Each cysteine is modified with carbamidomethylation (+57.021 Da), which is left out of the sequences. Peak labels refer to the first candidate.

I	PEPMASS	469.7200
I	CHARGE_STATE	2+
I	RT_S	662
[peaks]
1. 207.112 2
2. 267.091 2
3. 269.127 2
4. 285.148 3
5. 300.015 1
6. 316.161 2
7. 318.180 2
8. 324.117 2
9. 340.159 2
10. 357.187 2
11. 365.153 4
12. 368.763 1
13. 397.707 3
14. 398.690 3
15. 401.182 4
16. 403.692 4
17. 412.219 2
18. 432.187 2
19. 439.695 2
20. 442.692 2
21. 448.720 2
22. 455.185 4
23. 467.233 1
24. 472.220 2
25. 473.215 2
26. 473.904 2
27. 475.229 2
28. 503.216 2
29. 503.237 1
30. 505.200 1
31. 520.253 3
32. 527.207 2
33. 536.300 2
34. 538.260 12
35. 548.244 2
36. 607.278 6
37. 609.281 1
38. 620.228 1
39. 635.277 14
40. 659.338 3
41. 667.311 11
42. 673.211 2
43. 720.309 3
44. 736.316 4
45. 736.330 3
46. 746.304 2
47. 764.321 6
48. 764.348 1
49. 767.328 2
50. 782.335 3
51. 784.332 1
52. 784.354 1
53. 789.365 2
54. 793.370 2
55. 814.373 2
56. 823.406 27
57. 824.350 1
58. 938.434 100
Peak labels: 467.233 y3 +YER, 538.260 y4 +A, 667.311 y5 +E, 823.406 y6 +R, 401.182 b3 +DRE, 472.220 b4 +A, 635.277 b5 +Y, 764.321 b6 +E, 520.253 y4-H2O, 403.692 y6-NH3++, 455.185 b4-NH3, 746.304 b6-H2O, 736.330 a6, 938.434 parent, 357.187 internal REA
Leading candidate: DREAYER (high)
Modifications: none | Monoisotopic mass: 937.4254 Da | Precursor mass error: +0.1 ppm | Share of listed intensity explained: 69% | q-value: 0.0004 | Protein: Phosphoribosylglycinamide formyltransferase (purN, A0A0H3C8S7) | Protein's organism: Caulobacter vibrioides | Order taken from the database: none

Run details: The sample was sourced from Caulobacter vibrioides NA1000. Recorded for this sample: strain: NA1000; material: whole cells. The protease used was trypsin. Data were collected on timsTOF Pro.